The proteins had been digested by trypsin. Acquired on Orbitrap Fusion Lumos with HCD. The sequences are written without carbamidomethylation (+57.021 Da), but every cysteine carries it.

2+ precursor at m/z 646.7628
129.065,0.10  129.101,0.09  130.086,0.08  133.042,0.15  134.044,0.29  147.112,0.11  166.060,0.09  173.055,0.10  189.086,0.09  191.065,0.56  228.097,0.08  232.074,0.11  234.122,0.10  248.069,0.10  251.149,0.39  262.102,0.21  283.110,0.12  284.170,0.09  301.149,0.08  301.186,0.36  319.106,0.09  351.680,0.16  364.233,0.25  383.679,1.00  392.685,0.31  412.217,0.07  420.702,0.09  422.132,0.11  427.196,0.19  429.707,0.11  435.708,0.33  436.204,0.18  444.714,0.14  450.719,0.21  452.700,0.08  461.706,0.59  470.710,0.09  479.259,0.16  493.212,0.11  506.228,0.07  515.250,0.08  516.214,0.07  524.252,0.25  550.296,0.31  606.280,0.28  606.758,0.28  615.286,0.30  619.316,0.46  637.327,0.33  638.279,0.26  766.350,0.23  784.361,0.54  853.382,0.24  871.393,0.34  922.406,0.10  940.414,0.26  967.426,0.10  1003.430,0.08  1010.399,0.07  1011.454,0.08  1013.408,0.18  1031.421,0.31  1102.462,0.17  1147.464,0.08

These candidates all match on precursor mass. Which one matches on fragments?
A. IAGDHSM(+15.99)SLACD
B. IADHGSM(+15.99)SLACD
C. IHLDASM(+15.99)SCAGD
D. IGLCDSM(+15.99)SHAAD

Choice C (IHLDASM(+15.99)SCAGD). Matched ions (b and y): 1 for A, 1 for B, 16 for C and 1 for D.

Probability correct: 0.99
Peak annotations:
  129.07 AG internal
  133.04 immonium C(cam)
  134.04 y1
  173.06 y2-H2O
  191.07 y2
  232.07 CA internal
  248.07 SC internal
  251.15 b2
  262.10 y3
  319.11 SCA internal
  364.23 b3
  383.68 b7-H2O^2+
  392.69 b7^2+
  422.13 y4
  427.20 b8-H2O^2+
  436.20 b8^2+
  479.26 b4
  516.21 b9^2+
  550.30 b5
  619.32 b6-H2O
  637.33 b6
  766.35 b7-H2O
  784.36 b7
  853.38 b8-H2O
  871.39 b8
  967.43 b9-CH4SO
  1003.43 a9
  1013.41 b9-H2O
  1031.42 b9
  1102.46 b10